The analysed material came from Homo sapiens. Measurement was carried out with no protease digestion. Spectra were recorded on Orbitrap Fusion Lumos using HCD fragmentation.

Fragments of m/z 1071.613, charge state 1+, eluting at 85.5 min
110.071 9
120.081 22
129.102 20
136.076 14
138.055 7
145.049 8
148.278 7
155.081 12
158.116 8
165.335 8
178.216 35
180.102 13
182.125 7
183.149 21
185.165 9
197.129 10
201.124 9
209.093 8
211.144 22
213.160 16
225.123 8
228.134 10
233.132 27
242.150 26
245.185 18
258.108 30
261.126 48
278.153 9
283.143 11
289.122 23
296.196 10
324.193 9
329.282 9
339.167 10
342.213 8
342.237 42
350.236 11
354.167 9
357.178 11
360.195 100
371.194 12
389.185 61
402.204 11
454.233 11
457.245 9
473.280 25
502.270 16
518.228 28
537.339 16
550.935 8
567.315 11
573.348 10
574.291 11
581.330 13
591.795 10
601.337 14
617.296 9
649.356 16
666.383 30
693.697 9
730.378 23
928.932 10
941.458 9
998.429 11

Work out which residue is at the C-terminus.
Leucine or isoleucine (L/I)

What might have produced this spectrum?
VLM(ox)LQEPLL (near certain)

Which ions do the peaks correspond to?
y2: 245.185
y3: 342.237
b2: 213.160
b3: 360.195
b4: 473.280
b5: 601.337
b6: 730.378
y5-H2O: 581.330
b3-CH4SO: 296.196
b5-CH4SO: 537.339
b6-CH4SO: 666.383
a2: 185.165
internal LQE: 371.194
internal M(ox)LQ: 389.185
internal LM(ox)LQ: 502.270
internal M(ox)LQE: 518.228

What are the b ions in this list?
b2, b3, b4, b5 and b6.

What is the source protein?
Dolichyl-diphosphooligosaccharide--protein glycosyltransferase subunit 1 (RPN1, P04843), residues 433 to 441.

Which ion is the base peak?
m/z: 360.195 | Ion: b3 | Description: the first 3 residues (VLM), charge 1+

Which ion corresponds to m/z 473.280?
mz=473.280; ion=b4; description=the first 4 residues (VLML), charge 1+